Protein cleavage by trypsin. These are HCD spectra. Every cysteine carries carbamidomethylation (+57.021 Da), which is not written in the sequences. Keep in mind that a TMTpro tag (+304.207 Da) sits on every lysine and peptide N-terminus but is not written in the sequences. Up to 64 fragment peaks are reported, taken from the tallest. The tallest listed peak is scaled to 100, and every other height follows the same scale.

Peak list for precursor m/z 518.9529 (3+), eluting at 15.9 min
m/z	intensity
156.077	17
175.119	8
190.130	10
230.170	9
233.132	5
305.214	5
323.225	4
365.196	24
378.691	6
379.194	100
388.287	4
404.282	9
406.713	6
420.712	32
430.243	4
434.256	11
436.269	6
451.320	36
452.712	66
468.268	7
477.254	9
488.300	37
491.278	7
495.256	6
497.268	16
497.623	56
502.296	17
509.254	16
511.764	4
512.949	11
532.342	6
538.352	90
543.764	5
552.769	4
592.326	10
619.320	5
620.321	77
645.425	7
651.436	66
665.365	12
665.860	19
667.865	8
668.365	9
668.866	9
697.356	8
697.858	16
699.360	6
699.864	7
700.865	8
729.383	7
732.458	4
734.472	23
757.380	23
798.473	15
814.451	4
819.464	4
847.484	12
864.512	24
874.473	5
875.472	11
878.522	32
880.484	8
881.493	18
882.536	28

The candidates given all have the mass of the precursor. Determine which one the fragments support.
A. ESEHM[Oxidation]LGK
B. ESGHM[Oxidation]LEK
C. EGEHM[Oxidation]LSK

Candidate C. Per candidate, the matched b and y ions number 3 for A, 3 for B and 13 for C.

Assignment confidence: 99%
Fragment annotation: b4^2+ 379.194 | y2 538.352 | b3 620.321 | y3 651.436 | b5^2+ 452.712 | parent-CH4SO^3+ 497.623 | y1 451.320 | y4-CH4SO 734.472 | b4 757.380 | b6^2+ 509.254 | y4 798.473 | b1 434.256 | parent-H2O^3+ 512.949 | a3 592.326 | b2 491.278 | a4 729.383 | y5^2+ 468.268 | y5-CH4SO^2+ 436.269 | whole tag 305.214 | b7-H2O^2+ 543.764 | b7^2+ 552.769